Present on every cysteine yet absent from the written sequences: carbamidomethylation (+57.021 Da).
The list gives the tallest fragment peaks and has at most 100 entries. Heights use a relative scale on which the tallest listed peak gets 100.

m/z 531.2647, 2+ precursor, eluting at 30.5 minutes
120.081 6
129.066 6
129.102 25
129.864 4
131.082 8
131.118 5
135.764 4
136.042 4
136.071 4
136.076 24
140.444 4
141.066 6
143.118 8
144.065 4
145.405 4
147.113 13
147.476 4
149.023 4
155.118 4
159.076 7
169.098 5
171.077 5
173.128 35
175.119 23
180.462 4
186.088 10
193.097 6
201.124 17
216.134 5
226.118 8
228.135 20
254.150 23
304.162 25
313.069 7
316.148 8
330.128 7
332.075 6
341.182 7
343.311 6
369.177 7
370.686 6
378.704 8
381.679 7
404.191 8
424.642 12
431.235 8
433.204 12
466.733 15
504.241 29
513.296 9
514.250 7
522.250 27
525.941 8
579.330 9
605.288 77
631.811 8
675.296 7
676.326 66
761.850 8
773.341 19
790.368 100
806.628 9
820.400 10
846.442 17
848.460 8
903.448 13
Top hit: ASLNATAEER
Confidence: 0.99
Next best: none
Formula: C42H72N14O18 | Intensity explained: 57% | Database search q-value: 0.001 | Protein: Acetyltransferase component of pyruvate dehydrogenase complex (LAT1, Q5AGX8) | Stretches of unproven order: A1-S2
Ion assignments:
* 131.082 = a2
* 141.066 = b2-H2O
* 159.076 = b2
* 173.128 = int(SL-CO)
* 175.119 = y1
* 186.088 = int(NA)
* 201.124 = int(SL)
* 228.135 = int(LN)
* 254.150 = b3-H2O
* 304.162 = y2
* 330.128 = int(AEE)
* 369.177 = b4-NH3
* 433.204 = y3
* 504.241 = y4
* 605.288 = y5
* 676.326 = y6
* 773.341 = y7-NH3
* 790.368 = y7
* 903.448 = y8

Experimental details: This sample is of Candida albicans origin. Sample conditions: strain: SC5314; material: biofilm-derived extracellular vesicles; medium: RPMI 1640 with HEPES; time: 48 h biofilm growth. Enzyme: trypsin. Spectrometer: Q Exactive HF.